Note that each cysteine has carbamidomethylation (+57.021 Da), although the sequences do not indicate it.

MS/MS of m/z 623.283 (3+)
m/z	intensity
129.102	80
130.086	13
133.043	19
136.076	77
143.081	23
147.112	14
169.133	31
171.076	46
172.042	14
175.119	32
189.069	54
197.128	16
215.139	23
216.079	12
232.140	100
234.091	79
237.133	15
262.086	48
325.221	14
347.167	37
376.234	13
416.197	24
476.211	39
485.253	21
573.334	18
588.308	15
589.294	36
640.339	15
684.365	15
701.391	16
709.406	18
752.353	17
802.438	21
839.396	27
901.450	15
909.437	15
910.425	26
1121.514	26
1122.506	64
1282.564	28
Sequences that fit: {"CTPVKCPDASYIEN[+0.9840]GR": "almost certain"}
PTMs: deamidation on N14
Elemental formula: C77H122N22O28S2
Theoretical neutral mass: 1866.8240 Da
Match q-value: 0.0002
Source protein: Sushi, von Willebrand factor type A, EGF and pentraxin domain-containing protein 1 (DPMN_153624, A0A9D4J685)
Protein's organism: Dreissena polymorpha
Observed mass: 1866.827 Da
Residues whose order the peaks leave open: C1-T2, P3-C6, P7-D8
What each peak is: 175.119 -> y1, 232.140 -> y2, 347.167 -> y3, 476.211 -> y4, 589.294 -> y5, 752.353 -> y6, 839.396 -> y7, 910.425 -> y8, 1122.506 -> y10, 262.086 -> b2, 133.043 -> a1, 234.091 -> a2, 169.133 -> internal PV-CO, 197.128 -> internal PV, 325.221 -> internal PVK, 485.253 -> internal PVKC, 136.076 -> Y immonium

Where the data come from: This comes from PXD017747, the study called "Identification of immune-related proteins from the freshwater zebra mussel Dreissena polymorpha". In terms of species, the sample is from Dreissena polymorpha. The proteins were cleaved with trypsin. Which instrument? Q Exactive HF.